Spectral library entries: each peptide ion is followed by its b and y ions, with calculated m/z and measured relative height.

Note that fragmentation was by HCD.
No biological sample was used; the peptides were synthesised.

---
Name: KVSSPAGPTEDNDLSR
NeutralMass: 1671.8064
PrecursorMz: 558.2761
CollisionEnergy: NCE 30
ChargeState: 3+
peak_mz: [175.119, 228.171, 250.147, 262.151, 285.666, 302.656, 314.177, 315.203, 360.170, 362.703, 375.235, 402.235, 413.227, 424.691, 475.215, 477.748, 490.262, 499.287, 523.741, 570.325, 587.770, 604.305, 627.346, 636.297, 649.797, 679.813, 719.332, 825.446, 848.374, 949.422, 954.489, 1046.475, 1069.516, 1103.496, 1174.533]
I: [12, 9, 9, 26, 7, 2, 8, 8, 1, 9, 40, 26, 9, 3, 3, 1, 28, 3, 79, 47, 1, 52, 100, 16, 2, 3, 82, 13, 64, 45, 2, 10, 3, 6, 1]
ion: ["y1", "b2", "b5++", "y2", "b6++", "y5++", "b7++", "b3", "y6++", "b8++", "y3", "b4", "b9++", "y7++", "y8++", "b10++", "y4", "b5", "y9++", "b6", "y11++", "y5", "b7", "y12++", "b13++", "y13++", "y6", "b9", "y7", "y8", "b10", "y9", "b11", "y10", "y11"]

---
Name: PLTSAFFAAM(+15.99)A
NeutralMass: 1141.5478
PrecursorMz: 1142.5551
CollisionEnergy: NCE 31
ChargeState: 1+
peak_mz: [211.144, 237.090, 308.127, 312.192, 379.165, 399.224, 470.261, 526.233, 617.329, 673.301, 764.398, 835.435, 906.472]
I: [46, 33, 41, 82, 11, 36, 76, 26, 100, 14, 50, 45, 32]
ion: ["b2", "y2", "y3", "b3", "y4", "b4", "b5", "y5", "b6", "y6", "b7", "b8", "b9"]

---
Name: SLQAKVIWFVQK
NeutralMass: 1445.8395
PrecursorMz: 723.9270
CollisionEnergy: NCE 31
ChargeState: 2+
peak_mz: [147.113, 201.123, 275.171, 329.182, 374.240, 400.219, 463.777, 521.308, 524.321, 528.314, 537.311, 559.840, 623.869, 627.382, 680.411, 707.388, 740.466, 820.472, 919.540, 926.546, 1047.635, 1073.614, 1118.672, 1172.683, 1246.731, 1300.741]
I: [48, 57, 81, 90, 62, 57, 10, 52, 10, 19, 10, 10, 38, 71, 14, 86, 57, 81, 100, 43, 67, 52, 81, 38, 24, 10]
ion: ["y1", "b2", "y2", "b3", "y3", "b4", "b8++", "y4", "y8++", "b5", "b9++", "y9++", "y10++", "b6", "y11++", "y5", "b7", "y6", "y7", "b8", "y8", "b9", "y9", "b10", "y10", "b11"]

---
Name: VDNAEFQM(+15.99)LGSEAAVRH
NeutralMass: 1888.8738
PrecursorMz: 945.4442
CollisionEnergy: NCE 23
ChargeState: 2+
peak_mz: [156.077, 215.103, 312.178, 329.146, 400.183, 411.246, 482.283, 529.225, 553.320, 607.801, 676.294, 681.335, 682.363, 745.856, 769.395, 781.375, 804.352, 826.417, 838.396, 867.909, 895.910, 939.501, 951.388, 1064.472, 1086.536, 1121.493, 1208.525, 1214.595, 1337.568, 1361.663, 1408.605, 1479.642, 1490.706, 1561.743, 1578.710, 1734.812]
I: [45, 3, 71, 18, 22, 29, 32, 35, 33, 6, 20, 28, 20, 26, 23, 26, 17, 91, 100, 23, 26, 57, 21, 17, 49, 8, 4, 38, 4, 41, 5, 5, 14, 5, 7, 15]
ion: ["y1", "b2", "y2", "b3", "b4", "y3", "y4", "b5", "y5", "y11++", "b6", "y12++", "y6", "y13++", "y7", "y14++", "b7", "y8", "y15++", "b16++", "y16++", "y9", "b8", "b9", "y10", "b10", "b11", "y11", "b12", "y12", "b13", "b14", "y13", "y14", "b15", "b16"]

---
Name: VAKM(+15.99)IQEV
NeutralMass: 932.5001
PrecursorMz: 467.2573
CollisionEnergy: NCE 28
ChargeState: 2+
peak_mz: [118.086, 171.113, 247.129, 299.208, 344.197, 375.187, 408.718, 446.243, 559.327, 687.386, 763.402, 816.428, 834.439]
I: [76, 73, 24, 19, 37, 14, 47, 19, 54, 68, 88, 59, 100]
ion: ["y1", "b2", "y2", "b3", "b6++", "y3", "b7++", "b4", "b5", "b6", "y6", "b7", "y7"]